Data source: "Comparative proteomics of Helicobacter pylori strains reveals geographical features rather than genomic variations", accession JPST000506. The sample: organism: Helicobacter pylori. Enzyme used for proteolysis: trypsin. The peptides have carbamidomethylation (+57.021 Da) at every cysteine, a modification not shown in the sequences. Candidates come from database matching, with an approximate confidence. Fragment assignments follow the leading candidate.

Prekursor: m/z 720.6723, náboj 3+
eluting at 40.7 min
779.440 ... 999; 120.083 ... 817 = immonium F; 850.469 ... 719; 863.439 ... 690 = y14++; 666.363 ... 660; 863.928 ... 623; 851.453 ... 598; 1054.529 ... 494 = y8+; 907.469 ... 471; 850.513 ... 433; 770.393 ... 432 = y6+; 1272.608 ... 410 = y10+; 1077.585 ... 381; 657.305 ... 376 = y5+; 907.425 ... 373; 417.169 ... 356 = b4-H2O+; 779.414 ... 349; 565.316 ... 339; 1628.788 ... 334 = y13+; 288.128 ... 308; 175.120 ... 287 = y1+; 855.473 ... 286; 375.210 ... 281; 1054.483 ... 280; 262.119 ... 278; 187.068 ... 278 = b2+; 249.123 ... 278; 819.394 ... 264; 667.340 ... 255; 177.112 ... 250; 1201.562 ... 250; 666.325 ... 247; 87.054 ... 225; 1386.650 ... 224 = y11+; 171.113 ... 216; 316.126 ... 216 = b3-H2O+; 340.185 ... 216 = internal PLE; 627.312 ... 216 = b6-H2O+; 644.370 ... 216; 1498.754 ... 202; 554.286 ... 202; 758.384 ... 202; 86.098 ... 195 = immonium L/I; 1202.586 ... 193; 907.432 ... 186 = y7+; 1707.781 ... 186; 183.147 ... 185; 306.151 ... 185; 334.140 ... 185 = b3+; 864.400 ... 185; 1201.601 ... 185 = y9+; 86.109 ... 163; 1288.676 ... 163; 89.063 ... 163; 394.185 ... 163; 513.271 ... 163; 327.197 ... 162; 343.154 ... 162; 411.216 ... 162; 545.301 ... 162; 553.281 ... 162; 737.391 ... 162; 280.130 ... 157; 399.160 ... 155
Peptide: EGFTPLENAFFHITYSMR (99%)
Bonds covered: 12 of 17; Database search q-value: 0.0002; Observed mass: 2158.995 Da; Order not shown by the fragments: E1-G2, L6-E7, T14-M17